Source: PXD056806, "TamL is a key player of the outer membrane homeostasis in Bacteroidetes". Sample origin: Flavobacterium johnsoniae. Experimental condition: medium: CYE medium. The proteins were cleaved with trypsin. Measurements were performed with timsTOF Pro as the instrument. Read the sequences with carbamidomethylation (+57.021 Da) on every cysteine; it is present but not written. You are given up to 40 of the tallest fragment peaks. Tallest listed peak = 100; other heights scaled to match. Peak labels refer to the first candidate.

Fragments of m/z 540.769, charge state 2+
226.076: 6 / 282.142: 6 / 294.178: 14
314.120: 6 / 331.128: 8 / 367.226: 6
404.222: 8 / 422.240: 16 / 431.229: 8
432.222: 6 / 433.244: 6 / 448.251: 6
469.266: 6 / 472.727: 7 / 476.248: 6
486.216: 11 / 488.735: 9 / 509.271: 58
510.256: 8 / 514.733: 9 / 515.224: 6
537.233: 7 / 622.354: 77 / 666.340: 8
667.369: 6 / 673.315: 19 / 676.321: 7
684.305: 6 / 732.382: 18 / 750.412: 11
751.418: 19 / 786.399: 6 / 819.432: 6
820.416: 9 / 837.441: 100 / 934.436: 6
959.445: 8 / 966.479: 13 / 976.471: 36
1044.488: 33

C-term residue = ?
Lysine, symbol K.

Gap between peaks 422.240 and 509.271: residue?
A residue mass of 87.032, that of serine (S), matches the observed gap of 87.031.

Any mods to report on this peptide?
None.

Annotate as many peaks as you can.
y2 at 294.178 | b3 at 331.128 | y3 at 422.240 | internal LSQF at 476.248 | y4 at 509.271 | y5 at 622.354 | y6 at 750.412 | y7-H2O at 819.432 | y7-NH3 at 820.416 | y7 at 837.441 | b8 at 934.436 | y8 at 966.479

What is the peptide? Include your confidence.
NESQLSQFK
Est. probability: 0.99
Other candidates: nothing close